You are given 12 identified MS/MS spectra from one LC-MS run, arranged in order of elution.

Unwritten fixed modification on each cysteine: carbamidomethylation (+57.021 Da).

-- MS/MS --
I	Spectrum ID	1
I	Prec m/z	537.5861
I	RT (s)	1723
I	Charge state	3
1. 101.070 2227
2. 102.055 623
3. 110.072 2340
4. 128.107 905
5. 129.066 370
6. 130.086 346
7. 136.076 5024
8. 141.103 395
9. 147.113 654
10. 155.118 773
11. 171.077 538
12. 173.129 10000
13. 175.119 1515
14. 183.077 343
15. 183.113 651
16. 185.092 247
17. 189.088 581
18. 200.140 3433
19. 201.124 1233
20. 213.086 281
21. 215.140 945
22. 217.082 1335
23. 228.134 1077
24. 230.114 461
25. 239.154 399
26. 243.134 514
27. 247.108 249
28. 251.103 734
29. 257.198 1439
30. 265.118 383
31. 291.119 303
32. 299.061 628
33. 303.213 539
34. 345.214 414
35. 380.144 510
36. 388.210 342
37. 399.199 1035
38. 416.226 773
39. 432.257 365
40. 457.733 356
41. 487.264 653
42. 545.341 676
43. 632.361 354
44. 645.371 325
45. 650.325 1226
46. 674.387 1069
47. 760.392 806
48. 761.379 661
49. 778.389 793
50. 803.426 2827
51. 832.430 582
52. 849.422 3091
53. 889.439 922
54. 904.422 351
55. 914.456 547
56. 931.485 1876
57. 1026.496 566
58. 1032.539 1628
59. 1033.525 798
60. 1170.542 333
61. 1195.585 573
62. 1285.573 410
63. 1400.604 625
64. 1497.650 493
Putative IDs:
1. LPDDGSHEDANTALR (0.90)
Monoisotopic mass: 1609.7332 Da; Bond coverage: 9 of 14; Observed mass: 1609.736 Da
Fragment annotation: 102.055 -> imm. E | 110.072 -> imm. H | 175.119 -> y1 | 645.371 -> y6 | 760.392 -> y7 | 889.439 -> y8 | 1026.496 -> y9 | 1170.542 -> y11 | 1285.573 -> y12 | 1400.604 -> y13 | 1497.650 -> y14
Another precursor seems to contribute: TVTDYTQEEIERK/3 at m/z 537.94, with 147.113 -> y1 | 201.124 -> b2 | 303.213 -> y2 | 432.257 -> y3 | 545.341 -> y4 | 674.387 -> y5 | 803.426 -> y6 | 931.485 -> y7 | 1032.539 -> y8

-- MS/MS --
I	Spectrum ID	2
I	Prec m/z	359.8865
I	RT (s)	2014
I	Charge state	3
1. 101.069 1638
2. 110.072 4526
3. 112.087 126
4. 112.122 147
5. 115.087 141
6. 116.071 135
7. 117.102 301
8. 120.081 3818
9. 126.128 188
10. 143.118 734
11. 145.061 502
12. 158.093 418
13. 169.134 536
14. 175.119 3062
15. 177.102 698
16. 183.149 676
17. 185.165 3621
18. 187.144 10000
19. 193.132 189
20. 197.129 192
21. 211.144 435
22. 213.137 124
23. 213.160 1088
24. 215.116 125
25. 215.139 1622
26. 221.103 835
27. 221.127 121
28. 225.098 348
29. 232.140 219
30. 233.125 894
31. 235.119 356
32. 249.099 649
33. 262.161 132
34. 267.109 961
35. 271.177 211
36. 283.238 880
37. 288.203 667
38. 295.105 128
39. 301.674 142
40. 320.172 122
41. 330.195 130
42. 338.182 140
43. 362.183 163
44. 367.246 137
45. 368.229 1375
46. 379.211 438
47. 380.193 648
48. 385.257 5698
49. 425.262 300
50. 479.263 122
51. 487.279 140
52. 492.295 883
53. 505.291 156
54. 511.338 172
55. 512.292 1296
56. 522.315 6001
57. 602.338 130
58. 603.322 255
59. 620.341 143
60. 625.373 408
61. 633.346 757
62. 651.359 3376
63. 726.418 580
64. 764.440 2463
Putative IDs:
1. TLVIEHPIR (0.99)
Monoisotopic mass: 1076.6342 Da; Bond coverage: 7 of 8; Observed mass: 1076.638 Da
Fragment annotation: 110.072 -> imm. H | 112.087 -> imm. R-NH3 | 158.093 -> y1-NH3 | 175.119 -> y1 | 183.149 -> internal PI-CO | 185.165 -> internal LV-CO | 187.144 -> a2 | 193.132 -> y3^2 | 197.129 -> b2-H2O | 211.144 -> internal PI | 213.160 -> internal LV | 215.139 -> b2 | 235.119 -> internal HP | 249.099 -> internal EH-H2O | 267.109 -> internal EH | 271.177 -> y2-NH3 | 288.203 -> y2 | 362.183 -> internal IEH-H2O | 367.246 -> y3-H2O | 368.229 -> y3-NH3 | 380.193 -> internal IEH | 385.257 -> y3 | 479.263 -> internal VIEH | 505.291 -> y4-NH3 | 522.315 -> y4 | 633.346 -> y5-H2O | 651.359 -> y5 | 764.440 -> y6

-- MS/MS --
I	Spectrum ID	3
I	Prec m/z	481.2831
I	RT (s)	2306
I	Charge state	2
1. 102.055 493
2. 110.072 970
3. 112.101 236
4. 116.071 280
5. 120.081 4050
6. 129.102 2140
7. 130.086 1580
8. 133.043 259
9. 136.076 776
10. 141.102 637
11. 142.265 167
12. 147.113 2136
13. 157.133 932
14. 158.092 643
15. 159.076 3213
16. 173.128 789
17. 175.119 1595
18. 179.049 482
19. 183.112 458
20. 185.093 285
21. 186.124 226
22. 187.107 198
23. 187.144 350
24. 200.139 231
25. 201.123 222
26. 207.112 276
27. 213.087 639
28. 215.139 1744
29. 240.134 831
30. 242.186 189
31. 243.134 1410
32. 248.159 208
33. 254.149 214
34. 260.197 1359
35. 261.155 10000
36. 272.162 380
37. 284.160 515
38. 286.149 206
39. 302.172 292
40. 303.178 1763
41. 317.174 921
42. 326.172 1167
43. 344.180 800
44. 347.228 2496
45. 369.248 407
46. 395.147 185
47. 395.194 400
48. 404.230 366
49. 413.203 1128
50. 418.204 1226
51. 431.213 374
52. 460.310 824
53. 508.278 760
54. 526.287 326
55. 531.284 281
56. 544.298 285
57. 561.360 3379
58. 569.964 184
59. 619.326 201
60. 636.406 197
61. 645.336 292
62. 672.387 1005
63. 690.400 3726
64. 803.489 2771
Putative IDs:
1. SALETLSIK (0.99)
Monoisotopic mass: 960.5492 Da; Bond coverage: 7 of 8; Observed mass: 960.552 Da
Fragment annotation: 102.055 -> imm. E | 129.102 -> y1-H2O | 130.086 -> y1-NH3 | 147.113 -> y1 | 159.076 -> b2 | 242.186 -> y2-H2O | 254.149 -> b3-H2O | 260.197 -> y2 | 272.162 -> b3 | 284.160 -> internal TLS-H2O | 302.172 -> internal TLS | 326.172 -> internal LET-H2O | 344.180 -> internal LET | 347.228 -> y3 | 431.213 -> internal ETLS | 460.310 -> y4 | 561.360 -> y5 | 672.387 -> y6-H2O | 690.400 -> y6 | 803.489 -> y7

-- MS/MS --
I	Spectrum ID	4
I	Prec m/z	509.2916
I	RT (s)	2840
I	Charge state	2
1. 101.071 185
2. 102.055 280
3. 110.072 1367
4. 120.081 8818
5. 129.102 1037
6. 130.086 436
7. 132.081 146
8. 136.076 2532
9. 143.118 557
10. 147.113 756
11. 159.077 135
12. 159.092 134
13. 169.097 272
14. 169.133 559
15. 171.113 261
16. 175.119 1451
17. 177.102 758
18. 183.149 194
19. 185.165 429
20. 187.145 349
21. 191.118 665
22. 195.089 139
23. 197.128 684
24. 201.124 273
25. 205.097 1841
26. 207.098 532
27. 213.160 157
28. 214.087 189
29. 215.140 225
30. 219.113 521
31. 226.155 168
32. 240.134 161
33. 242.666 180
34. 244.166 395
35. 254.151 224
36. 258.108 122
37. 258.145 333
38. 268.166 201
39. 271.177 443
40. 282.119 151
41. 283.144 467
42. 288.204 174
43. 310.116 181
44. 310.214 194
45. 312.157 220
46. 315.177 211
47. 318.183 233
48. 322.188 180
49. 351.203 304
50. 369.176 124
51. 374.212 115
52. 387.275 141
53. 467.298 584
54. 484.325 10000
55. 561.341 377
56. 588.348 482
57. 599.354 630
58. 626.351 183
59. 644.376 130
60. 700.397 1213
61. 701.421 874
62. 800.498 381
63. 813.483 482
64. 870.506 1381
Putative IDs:
1. FGLTDPVIR (0.99)
Monoisotopic mass: 1016.5655 Da; Bond coverage: 8 of 8; Observed mass: 1016.569 Da
Fragment annotation: 120.081 -> imm. F | 143.118 -> internal GL-CO | 169.133 -> internal PV-CO | 171.113 -> internal GL | 175.119 -> y1 | 177.102 -> a2 | 185.165 -> internal VI-CO | 187.145 -> internal LT-CO | 197.128 -> internal PV | 205.097 -> b2 | 213.160 -> internal VI | 215.140 -> internal LT | 242.666 -> y4^2 | 271.177 -> y2-NH3 | 288.204 -> y2 | 310.214 -> internal PVI | 312.157 -> internal DPV | 318.183 -> b3 | 387.275 -> y3 | 467.298 -> y4-NH3 | 484.325 -> y4 | 599.354 -> y5 | 700.397 -> y6 | 813.483 -> y7 | 870.506 -> y8

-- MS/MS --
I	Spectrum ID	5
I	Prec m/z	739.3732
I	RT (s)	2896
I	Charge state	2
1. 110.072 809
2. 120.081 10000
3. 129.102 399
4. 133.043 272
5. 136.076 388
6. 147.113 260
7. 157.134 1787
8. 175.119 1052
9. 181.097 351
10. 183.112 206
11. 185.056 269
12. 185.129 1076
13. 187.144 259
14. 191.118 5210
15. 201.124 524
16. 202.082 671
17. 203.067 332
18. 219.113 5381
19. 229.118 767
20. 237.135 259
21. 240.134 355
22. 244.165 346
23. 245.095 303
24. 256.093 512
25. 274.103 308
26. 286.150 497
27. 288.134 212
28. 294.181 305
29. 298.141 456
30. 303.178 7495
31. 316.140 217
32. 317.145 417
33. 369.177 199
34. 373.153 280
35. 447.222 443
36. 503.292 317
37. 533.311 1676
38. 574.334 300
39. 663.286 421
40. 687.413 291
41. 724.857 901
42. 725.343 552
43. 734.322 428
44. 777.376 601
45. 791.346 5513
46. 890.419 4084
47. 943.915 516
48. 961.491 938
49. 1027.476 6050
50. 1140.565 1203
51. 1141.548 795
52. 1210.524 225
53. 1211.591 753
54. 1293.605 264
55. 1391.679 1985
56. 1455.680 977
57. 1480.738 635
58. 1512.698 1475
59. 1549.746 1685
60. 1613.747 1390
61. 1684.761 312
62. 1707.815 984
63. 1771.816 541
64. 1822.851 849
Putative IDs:
1. ALSNMAIEDPAAFK (0.90)
Monoisotopic mass: 1476.7283 Da; Bond coverage: 6 of 13; Observed mass: 1476.732 Da
Fragment annotation: 120.081 -> imm. F | 129.102 -> y1-H2O | 147.113 -> y1 | 157.134 -> a2 | 185.129 -> b2 | 240.134 -> internal PAA | 244.165 -> a3 | 294.181 -> y2 | 369.177 -> b4-NH3 | 533.311 -> y5 | 777.376 -> y7 | 961.491 -> y9 | 1293.605 -> y12
Another precursor seems to contribute: FALDSATGPM[Oxidation]ALHVGANMDQR/3 at m/z 740.02, with 175.119 -> y1 | 219.113 -> b2 | 303.178 -> y2 | 447.222 -> b4 | 663.286 -> y5 | 734.322 -> y6 | 791.346 -> y7 | 890.419 -> y8 | 1027.476 -> y9 | 1211.591 -> y11 | 1455.680 -> y13 | 1512.698 -> y14 | 1613.747 -> y15 | 1771.816 -> y17

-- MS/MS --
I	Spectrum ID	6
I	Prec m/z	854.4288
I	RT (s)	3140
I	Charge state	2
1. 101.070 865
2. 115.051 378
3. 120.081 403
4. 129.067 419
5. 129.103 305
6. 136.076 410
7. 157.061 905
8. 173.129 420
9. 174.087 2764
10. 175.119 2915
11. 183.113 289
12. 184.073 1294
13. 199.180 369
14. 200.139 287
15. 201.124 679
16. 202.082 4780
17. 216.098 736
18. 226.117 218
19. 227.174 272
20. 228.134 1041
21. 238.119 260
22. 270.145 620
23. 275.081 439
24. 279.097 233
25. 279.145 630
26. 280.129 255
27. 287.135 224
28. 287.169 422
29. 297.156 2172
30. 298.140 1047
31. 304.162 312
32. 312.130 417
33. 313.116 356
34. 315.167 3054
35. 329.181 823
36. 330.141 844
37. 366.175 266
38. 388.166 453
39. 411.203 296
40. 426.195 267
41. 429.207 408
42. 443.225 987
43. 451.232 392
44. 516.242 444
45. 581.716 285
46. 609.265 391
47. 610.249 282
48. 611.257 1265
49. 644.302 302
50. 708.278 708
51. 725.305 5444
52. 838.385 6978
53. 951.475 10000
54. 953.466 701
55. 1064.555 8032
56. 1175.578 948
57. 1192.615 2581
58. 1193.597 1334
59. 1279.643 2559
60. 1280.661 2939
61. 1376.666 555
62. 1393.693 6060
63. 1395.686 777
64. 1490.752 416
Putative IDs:
1. NSLNSQIIINCFER (0.99)
Monoisotopic mass: 1706.8410 Da; Bond coverage: 12 of 13; Observed mass: 1706.843 Da
Fragment annotation: 101.070 -> imm. Q | 120.081 -> imm. F | 173.129 -> internal SL-CO | 174.087 -> a2 | 175.119 -> y1 | 183.113 -> internal SL-H2O | 184.073 -> b2-H2O | 199.180 -> internal II-CO | 200.139 -> internal LN-CO | 201.124 -> internal SL | 202.082 -> b2 | 216.098 -> internal SQ | 227.174 -> internal II | 228.134 -> internal LN | 275.081 -> internal NC | 287.135 -> y2-NH3 | 287.169 -> a3 | 297.156 -> b3-H2O | 298.140 -> b3-NH3 | 304.162 -> y2 | 312.130 -> internal NSQ-H2O | 315.167 -> b3 | 329.181 -> internal SQI | 330.141 -> internal NSQ | 388.166 -> internal INC | 411.203 -> b4-H2O | 429.207 -> b4 | 443.225 -> internal LNSQ | 451.232 -> y3 | 516.242 -> b5 | 611.257 -> y4 | 644.302 -> b6 | 708.278 -> y5-NH3 | 725.305 -> y5 | 838.385 -> y6 | 951.475 -> y7 | 1064.555 -> y8 | 1175.578 -> y9-NH3 | 1192.615 -> y9 | 1279.643 -> y10 | 1376.666 -> y11-NH3 | 1393.693 -> y11

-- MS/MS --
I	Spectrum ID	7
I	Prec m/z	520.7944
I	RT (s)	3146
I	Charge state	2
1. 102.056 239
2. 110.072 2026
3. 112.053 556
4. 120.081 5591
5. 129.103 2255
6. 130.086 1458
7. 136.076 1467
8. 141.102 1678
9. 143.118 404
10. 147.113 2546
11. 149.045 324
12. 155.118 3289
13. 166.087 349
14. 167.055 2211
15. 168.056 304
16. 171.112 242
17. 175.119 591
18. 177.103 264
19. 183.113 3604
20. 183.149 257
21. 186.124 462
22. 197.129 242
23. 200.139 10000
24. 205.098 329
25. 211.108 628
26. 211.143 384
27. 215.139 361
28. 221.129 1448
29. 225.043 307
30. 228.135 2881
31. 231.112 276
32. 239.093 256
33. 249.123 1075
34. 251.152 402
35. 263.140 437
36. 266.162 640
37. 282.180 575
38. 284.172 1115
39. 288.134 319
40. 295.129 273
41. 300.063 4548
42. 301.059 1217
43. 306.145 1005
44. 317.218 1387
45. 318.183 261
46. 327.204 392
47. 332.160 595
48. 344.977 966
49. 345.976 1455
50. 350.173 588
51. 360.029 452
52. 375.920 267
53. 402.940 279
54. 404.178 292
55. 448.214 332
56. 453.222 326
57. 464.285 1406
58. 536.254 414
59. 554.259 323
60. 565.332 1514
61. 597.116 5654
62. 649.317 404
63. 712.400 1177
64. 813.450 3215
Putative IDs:
1. NITFTFGIK (0.99)
Monoisotopic mass: 1039.5702 Da; Bond coverage: 6 of 8; Observed mass: 1039.574 Da
Fragment annotation: 120.081 -> imm. F | 129.103 -> y1-H2O | 130.086 -> y1-NH3 | 147.113 -> y1 | 200.139 -> a2 | 211.108 -> b2-NH3 | 228.135 -> b2 | 288.134 -> internal TFG-H2O | 306.145 -> internal TFG | 317.218 -> y3 | 318.183 -> internal FGI | 332.160 -> internal TFT-H2O | 350.173 -> internal TFT | 464.285 -> y4 | 565.332 -> y5 | 712.400 -> y6 | 813.450 -> y7

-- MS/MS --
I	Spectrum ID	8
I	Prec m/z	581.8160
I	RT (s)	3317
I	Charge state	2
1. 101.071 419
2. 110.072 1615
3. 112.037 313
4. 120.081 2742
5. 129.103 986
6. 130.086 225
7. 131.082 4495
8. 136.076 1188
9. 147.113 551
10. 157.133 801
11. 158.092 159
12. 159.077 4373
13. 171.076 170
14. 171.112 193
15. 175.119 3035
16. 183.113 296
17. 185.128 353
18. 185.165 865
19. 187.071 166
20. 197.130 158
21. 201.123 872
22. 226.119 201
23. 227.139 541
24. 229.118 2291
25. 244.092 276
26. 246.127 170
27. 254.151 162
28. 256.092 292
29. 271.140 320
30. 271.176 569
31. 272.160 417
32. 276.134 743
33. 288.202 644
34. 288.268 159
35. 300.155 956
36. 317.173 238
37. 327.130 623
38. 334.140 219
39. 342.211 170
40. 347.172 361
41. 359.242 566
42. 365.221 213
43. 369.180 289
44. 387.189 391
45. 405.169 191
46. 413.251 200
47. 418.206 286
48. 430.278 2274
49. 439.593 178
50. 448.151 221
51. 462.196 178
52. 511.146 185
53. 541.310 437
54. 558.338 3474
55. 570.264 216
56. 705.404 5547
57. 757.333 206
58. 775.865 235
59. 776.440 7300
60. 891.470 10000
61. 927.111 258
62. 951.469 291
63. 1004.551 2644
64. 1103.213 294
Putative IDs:
1. SALDAFQAALR (0.99)
Monoisotopic mass: 1161.6142 Da; Bond coverage: 9 of 10; Observed mass: 1161.617 Da
Fragment annotation: 101.071 -> imm. Q | 120.081 -> imm. F | 131.082 -> a2 | 157.133 -> internal AL-CO | 158.092 -> y1-NH3 | 159.077 -> b2 | 175.119 -> y1 | 185.128 -> internal AL | 187.071 -> internal DA | 201.123 -> internal LD-CO | 229.118 -> internal LD | 254.151 -> b3-H2O | 271.140 -> internal QAA | 271.176 -> y2-NH3 | 272.160 -> b3 | 276.134 -> internal FQ | 288.202 -> y2 | 300.155 -> internal ALD | 334.140 -> internal DAF | 342.211 -> y3-NH3 | 347.172 -> internal AFQ | 359.242 -> y3 | 369.180 -> b4-H2O | 387.189 -> b4 | 413.251 -> y4-NH3 | 418.206 -> internal AFQA | 430.278 -> y4 | 462.196 -> internal DAFQ | 541.310 -> y5-NH3 | 558.338 -> y5 | 705.404 -> y6 | 776.440 -> y7 | 891.470 -> y8 | 1004.551 -> y9

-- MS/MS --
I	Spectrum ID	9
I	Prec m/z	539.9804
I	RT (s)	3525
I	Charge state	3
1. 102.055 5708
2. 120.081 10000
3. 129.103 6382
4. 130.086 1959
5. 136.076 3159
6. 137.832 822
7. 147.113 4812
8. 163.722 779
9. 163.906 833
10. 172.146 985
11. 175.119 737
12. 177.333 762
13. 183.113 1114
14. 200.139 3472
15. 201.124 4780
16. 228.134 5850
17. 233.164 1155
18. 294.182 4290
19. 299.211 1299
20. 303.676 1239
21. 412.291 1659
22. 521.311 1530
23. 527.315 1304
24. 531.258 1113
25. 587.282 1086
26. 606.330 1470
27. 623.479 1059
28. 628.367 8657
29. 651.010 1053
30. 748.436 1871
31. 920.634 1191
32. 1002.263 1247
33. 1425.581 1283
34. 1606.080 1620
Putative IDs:
1. KAVLTDLENLNLFK (0.99)
Monoisotopic mass: 1616.9138 Da; Bond coverage: 9 of 13; Observed mass: 1616.919 Da
Fragment annotation: 102.055 -> imm. E | 120.081 -> imm. F | 129.103 -> y1-H2O | 130.086 -> y1-NH3 | 147.113 -> y1 | 172.146 -> a2 | 183.113 -> b2-NH3 | 200.139 -> b2 | 228.134 -> internal NL | 294.182 -> y2 | 299.211 -> b3 | 412.291 -> b4 | 521.311 -> y4 | 606.330 -> b11^2 | 628.367 -> b6 | 748.436 -> y6

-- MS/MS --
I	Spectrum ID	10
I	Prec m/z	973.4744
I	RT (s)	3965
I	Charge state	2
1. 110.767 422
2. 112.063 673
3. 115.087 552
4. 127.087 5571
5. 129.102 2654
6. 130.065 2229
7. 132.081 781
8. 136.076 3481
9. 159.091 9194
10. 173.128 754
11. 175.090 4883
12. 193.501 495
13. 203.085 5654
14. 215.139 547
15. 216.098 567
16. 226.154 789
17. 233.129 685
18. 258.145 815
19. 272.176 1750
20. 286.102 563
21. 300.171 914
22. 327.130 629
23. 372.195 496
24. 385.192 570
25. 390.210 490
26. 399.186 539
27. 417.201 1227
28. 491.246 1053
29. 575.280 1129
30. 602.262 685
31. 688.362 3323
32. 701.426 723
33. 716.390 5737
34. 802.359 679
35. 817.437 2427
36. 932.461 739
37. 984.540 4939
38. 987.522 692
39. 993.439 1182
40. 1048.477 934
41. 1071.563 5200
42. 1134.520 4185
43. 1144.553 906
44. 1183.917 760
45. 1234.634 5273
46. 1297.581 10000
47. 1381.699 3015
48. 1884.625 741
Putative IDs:
1. WGTGYFYSPADVINISR (0.90)
Monoisotopic mass: 1944.9370 Da; Bond coverage: 5 of 16; Observed mass: 1944.934 Da
Fragment annotation: 136.076 -> imm. Y | 159.091 -> imm. W | 216.098 -> internal GTG | 701.426 -> y6 | 984.540 -> y9 | 1071.563 -> y10 | 1234.634 -> y11 | 1381.699 -> y12

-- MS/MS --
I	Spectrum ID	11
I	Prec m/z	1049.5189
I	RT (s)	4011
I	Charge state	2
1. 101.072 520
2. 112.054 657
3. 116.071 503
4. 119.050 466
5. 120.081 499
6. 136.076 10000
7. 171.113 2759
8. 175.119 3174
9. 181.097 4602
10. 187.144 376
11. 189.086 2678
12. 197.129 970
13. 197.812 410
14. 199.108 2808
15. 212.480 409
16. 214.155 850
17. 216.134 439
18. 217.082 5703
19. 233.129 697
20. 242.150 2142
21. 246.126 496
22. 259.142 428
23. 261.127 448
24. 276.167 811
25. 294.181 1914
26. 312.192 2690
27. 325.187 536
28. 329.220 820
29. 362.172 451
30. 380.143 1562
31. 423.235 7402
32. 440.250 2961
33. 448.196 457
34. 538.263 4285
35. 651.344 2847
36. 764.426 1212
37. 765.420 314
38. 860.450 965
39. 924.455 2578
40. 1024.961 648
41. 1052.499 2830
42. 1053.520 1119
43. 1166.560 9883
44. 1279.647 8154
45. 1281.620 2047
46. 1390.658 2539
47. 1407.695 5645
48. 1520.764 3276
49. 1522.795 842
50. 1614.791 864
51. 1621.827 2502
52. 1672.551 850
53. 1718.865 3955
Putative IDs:
1. SEYPTLQLNQCILDFTR (0.99)
Monoisotopic mass: 2097.0201 Da; Bond coverage: 15 of 16; Observed mass: 2097.023 Da
Fragment annotation: 101.072 -> imm. Q | 120.081 -> imm. F | 136.076 -> imm. Y | 171.113 -> internal PT-CO | 175.119 -> y1 | 181.097 -> internal PT-H2O | 189.086 -> a2 | 199.108 -> internal PT | 214.155 -> internal LQ-CO | 217.082 -> b2 | 242.150 -> internal LQ | 259.142 -> y2-NH3 | 276.167 -> y2 | 294.181 -> internal PTL-H2O | 312.192 -> internal PTL | 362.172 -> internal YPT | 380.143 -> b3 | 423.235 -> y3 | 440.250 -> internal PTLQ | 538.263 -> y4 | 651.344 -> y5 | 764.426 -> y6 | 924.455 -> y7 | 1052.499 -> y8 | 1166.560 -> y9 | 1279.647 -> y10 | 1390.658 -> y11-NH3 | 1407.695 -> y11 | 1520.764 -> y12 | 1621.827 -> y13 | 1718.865 -> y14

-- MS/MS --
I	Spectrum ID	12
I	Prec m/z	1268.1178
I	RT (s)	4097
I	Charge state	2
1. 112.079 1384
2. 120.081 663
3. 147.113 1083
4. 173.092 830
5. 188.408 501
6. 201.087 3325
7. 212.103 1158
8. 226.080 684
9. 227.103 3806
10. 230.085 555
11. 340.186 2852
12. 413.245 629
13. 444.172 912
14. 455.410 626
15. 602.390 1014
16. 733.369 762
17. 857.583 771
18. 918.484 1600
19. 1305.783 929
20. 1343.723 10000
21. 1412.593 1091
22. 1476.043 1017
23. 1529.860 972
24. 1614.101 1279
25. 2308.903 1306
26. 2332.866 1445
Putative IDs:
1. AEENPELFFDPNTLSNDGTIALK (0.90)
Monoisotopic mass: 2534.2177 Da; Bond coverage: 6 of 22; Observed mass: 2534.221 Da
Fragment annotation: 120.081 -> imm. F | 147.113 -> y1 | 173.092 -> a2 | 201.087 -> b2 | 212.103 -> internal NP | 227.103 -> internal PE | 340.186 -> internal PEL | 444.172 -> b4 | 602.390 -> y6 | 918.484 -> y9 | 1343.723 -> y13

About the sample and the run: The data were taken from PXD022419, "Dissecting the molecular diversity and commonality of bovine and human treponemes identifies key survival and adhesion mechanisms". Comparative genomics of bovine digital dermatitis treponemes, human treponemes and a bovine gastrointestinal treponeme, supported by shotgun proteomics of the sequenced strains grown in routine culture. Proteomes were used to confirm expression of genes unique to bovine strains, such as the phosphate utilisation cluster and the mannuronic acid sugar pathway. Digestion: trypsin. The measurements were made on Q Exactive.